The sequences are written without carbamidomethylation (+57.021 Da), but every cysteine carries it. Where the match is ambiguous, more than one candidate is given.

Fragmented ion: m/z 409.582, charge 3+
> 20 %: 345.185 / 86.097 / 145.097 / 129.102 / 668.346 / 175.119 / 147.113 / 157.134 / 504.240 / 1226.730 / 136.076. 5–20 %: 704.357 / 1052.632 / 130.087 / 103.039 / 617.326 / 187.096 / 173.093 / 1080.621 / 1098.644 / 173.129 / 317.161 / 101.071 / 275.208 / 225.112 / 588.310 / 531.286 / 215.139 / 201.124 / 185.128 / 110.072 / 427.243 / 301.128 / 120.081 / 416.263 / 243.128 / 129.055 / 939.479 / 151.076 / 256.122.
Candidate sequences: no reliable match
Observed mass: 1225.724 Da

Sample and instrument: The study covers Chlamydomonas reinhardtii and Saccharomyces cerevisiae. Conditions of this sample: material: cell lysate; medium: full medium with 2% glucose; extract: GFP-Trap co-immunoprecipitation, on-bead tryptic digest. Digestion of the proteins employed trypsin. Analysis was carried out on Q Exactive HF. Note that fragments of known charge are reported as if singly charged.